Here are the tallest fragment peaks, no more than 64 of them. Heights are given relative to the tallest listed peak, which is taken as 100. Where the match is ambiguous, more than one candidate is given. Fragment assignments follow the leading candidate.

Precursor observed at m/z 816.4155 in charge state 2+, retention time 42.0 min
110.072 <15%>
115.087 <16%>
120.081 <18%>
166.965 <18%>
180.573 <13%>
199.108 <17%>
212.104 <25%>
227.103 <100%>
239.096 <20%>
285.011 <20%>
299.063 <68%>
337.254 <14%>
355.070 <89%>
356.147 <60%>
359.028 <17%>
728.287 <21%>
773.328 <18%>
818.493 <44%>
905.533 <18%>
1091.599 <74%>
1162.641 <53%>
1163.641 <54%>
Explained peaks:
* 337.254 = y3
* 818.493 = y8
* 905.533 = y9
* 1091.599 = y11
* 1162.641 = y12
* 212.104 = b3
* 356.147 = internal-PEE
* 1163.641 = y12 M+1
Shortlist: {"GGPEEAGESPAELAALK(+6)": "90%"}
Formula: C63[13C]6H112N18O27
Precursor error: +1.2 ppm
Intensity explained: 43%
Cleavages seen: 6 of 16
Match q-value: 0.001
Protein: RE1-silencing transcription factor (Rest, Q8VIG1)
Protein positions: 880-896

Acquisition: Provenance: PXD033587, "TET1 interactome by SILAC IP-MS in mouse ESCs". The sample originates from Mus musculus. Recorded for this sample: material: embryonic stem cells; silac mix: Tet1 FLAG IP (light) vs empty vector IP (heavy). Proteolysis: trypsin. The fragmentation method was HCD, and the measurements were made on LTQ Orbitrap Velos.